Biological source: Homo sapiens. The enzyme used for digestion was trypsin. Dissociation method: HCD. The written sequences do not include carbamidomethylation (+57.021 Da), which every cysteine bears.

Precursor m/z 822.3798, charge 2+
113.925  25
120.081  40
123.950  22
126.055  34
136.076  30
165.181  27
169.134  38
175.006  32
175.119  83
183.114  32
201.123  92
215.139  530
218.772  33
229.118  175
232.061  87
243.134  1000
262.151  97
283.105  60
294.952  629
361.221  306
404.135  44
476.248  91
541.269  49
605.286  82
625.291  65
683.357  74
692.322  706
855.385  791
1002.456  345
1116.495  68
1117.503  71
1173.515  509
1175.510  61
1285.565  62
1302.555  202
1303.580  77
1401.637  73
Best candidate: LEVEGNFYSEN[+0.9840]VSR (0.99)
Formula: C71H106N18O27 | Monoisotopic mass: 1642.7475 Da | Precursor error: -1.5 ppm | Intensity explained: 79% | Bond coverage: 12 of 13 | Order not fixed by the main ion series: L1-E2
Peak labels:
- 120.081: imm F
- 136.076: imm Y
- 175.119: y1
- 201.123: internal-EV-CO
- 215.139: a2
- 229.118: internal-EV
- 243.134: b2
- 262.151: y2
- 361.221: y3
- 476.248: y4
- 605.286: y5
- 625.291: b6-NH3
- 692.322: y6
- 855.385: y7
- 1002.456: y8
- 1116.495: y9
- 1117.503: y9 iso1
- 1173.515: y10
- 1302.555: y11
- 1401.637: y12